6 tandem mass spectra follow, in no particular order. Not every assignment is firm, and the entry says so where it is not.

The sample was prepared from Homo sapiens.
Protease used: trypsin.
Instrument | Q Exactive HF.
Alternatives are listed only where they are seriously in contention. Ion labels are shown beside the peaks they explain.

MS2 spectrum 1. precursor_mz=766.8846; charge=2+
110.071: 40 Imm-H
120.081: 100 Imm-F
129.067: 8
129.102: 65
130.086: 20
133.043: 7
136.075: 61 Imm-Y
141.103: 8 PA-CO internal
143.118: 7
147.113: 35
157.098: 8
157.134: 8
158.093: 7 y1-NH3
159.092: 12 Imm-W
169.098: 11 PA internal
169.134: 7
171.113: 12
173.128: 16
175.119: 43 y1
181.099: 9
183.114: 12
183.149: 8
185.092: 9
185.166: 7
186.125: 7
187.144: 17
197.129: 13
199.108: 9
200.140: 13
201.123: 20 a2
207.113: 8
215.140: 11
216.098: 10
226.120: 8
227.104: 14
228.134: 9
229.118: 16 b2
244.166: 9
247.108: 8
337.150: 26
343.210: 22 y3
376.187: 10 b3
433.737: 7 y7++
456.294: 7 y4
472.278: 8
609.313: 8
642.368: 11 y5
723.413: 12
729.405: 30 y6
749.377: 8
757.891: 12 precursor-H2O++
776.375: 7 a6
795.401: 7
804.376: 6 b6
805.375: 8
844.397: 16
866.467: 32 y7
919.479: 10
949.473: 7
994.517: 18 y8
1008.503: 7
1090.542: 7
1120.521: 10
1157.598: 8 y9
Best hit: LDFYQHSWLPAR
Assignment confidence: 99%
Other candidates: none found
Molecular formula: C73H101N19O18
Calculated monoisotopic mass: 1531.7572 Da
Stretches of unproven order: L1-D2, P10-A11

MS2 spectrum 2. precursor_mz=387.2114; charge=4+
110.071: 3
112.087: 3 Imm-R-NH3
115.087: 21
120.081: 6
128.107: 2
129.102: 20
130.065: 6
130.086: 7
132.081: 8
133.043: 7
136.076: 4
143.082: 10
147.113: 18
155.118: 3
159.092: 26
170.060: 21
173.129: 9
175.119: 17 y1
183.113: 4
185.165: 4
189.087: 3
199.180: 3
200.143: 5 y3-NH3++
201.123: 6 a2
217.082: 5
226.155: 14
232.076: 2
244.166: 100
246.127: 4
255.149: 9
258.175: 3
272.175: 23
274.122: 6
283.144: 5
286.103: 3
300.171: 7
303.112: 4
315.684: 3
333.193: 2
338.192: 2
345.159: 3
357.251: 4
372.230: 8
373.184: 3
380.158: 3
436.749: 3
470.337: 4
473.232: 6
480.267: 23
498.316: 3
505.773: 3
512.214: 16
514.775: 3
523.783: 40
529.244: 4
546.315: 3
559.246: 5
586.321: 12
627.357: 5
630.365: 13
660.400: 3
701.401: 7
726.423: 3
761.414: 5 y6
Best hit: IDRTDAISEEKLR
Assignment confidence: 60%
Other candidates: none found

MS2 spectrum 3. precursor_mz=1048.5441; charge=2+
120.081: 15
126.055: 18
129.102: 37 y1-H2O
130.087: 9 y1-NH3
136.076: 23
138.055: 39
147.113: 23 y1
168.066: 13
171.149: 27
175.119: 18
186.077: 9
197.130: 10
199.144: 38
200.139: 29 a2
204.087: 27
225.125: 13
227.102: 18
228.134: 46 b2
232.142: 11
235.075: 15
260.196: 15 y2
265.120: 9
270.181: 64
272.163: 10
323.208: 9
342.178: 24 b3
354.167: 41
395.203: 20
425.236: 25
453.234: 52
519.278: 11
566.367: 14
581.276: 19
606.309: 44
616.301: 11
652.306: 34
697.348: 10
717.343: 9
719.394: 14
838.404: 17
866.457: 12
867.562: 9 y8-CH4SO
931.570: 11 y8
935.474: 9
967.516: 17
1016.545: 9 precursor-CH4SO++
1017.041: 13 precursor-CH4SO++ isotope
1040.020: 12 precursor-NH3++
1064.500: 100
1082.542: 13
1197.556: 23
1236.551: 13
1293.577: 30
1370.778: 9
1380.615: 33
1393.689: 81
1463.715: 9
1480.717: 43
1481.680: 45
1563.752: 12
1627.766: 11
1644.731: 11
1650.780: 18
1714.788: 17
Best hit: NLNLNDESQHGLLM[+15.9949]QLLK
Assignment confidence: 90%
Other candidates: none found
Molecular formula: C89H150N26O30S
Calculated monoisotopic mass: 2095.0732 Da
Stretches of unproven order: N1-L2, L4-H10, G11-L16

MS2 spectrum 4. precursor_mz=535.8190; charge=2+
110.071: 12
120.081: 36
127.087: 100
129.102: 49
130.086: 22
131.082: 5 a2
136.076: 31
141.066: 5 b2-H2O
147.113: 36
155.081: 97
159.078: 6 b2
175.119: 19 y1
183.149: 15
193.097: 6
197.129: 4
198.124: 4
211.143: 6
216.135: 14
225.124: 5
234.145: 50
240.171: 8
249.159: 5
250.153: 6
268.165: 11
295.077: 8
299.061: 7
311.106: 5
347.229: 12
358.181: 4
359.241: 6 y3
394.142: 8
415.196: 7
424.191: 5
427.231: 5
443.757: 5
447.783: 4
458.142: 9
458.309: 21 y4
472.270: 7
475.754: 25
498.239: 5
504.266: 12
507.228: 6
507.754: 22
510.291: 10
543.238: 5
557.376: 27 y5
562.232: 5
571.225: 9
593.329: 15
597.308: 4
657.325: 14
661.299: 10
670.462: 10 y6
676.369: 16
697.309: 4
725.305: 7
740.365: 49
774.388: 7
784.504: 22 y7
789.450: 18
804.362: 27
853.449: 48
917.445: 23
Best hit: ASQNLVVLAR
Assignment confidence: 90%
Other candidates: none found
Molecular formula: C46H83N15O14
Calculated monoisotopic mass: 1069.6244 Da
Stretches of unproven order: A1-S2, L8-A9

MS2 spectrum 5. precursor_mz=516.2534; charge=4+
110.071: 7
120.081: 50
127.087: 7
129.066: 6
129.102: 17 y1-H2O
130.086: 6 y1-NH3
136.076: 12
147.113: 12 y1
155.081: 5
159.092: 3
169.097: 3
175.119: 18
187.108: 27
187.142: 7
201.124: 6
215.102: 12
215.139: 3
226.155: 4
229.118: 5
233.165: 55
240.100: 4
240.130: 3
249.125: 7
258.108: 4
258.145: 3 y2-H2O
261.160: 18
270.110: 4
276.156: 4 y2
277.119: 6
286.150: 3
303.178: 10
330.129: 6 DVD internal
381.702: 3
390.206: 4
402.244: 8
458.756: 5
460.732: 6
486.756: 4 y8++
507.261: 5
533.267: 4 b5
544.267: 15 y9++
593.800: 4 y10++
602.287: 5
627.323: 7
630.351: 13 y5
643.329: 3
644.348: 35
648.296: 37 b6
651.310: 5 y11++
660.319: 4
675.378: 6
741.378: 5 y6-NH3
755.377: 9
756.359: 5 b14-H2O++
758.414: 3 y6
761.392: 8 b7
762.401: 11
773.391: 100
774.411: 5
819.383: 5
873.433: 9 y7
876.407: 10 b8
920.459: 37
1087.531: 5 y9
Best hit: SRTSTDLDVDVDQPKEEK
Assignment confidence: 99%
Other candidates: none found
Molecular formula: C84H140N24O36
Calculated monoisotopic mass: 2060.9862 Da
Stretches of unproven order: S1-T5, P14-E16

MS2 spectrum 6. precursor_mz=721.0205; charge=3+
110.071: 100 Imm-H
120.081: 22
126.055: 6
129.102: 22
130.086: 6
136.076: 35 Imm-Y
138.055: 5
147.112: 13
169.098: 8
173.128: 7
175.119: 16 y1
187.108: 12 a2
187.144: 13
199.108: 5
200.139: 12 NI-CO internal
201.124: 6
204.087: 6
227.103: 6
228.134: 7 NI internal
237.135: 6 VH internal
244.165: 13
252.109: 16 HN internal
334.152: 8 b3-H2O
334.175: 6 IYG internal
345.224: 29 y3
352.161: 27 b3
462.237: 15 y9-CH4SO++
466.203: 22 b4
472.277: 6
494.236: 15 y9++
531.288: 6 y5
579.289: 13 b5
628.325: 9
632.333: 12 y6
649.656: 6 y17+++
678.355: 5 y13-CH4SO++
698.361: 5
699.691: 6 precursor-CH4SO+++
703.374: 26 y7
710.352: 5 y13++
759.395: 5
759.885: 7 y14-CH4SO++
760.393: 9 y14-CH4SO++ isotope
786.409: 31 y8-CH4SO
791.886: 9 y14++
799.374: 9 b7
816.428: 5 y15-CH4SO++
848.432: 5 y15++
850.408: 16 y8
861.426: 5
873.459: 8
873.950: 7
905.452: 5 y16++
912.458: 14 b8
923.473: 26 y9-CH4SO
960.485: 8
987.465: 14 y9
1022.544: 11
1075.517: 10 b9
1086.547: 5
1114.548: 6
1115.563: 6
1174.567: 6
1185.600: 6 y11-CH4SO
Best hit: DVHNIYGLYVHM[+15.9949]ATADGLR
Assignment confidence: 99%
Other candidates: none found
Molecular formula: C95H145N27O29S
Calculated monoisotopic mass: 2160.0422 Da
Stretches of unproven order: D1-V2, A15-D16, G17-L18